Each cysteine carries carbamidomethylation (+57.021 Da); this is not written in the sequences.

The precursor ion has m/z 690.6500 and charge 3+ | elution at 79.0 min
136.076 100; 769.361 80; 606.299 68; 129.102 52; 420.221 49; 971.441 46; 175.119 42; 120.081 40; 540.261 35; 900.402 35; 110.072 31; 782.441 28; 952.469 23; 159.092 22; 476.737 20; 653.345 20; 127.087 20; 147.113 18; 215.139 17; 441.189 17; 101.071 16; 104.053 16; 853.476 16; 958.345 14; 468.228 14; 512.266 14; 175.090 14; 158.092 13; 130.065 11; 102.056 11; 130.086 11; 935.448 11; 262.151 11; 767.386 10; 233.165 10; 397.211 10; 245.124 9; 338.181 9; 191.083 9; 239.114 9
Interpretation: AMTHVINQGM(+15.99)AMYWGTSR
Confidence in the match: 99%
Mods: oxidation on M10
Elemental formula: C88H136N26O26S3
Monoisotopic mass: 2068.9281 Da
Precursor error: +0.0 ppm
Share of listed intensity explained: 73%
Cleavages seen: 12 of 17
Precursor neutral mass: 2068.928 Da
Order not shown by the fragments: A1-H4, Q8-G9, G15-T16
Interpreted peaks:
Y immonium	136.076
y6	769.361
y5	606.299
y4	420.221
y8	971.441
y1	175.119
b5	540.261
y7	900.402
H immonium	110.072
b9	952.469
W immonium	159.092
b9^2	476.737
b6	653.345
b4	441.189
Q immonium	101.071
M immonium	104.053
b9-NH3^2	468.228
a5	512.266
a2	175.090
y1-NH3	158.092
b9-NH3	935.448
y2	262.151
b7	767.386
y2-NH3	245.124
internal THV	338.181
internal TH	239.114

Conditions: The sample material stems from Homo sapiens. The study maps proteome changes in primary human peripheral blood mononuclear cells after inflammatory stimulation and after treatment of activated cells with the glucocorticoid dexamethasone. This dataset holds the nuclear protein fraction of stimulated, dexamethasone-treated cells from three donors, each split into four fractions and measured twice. Conditions of this sample: material: peripheral blood mononuclear cells; treatment: inflammatory stimulation plus dexamethasone; extract: nuclear proteins; method: Q Exactive LC-MS/MS. Digestion enzyme: trypsin. The method of fragmentation was HCD.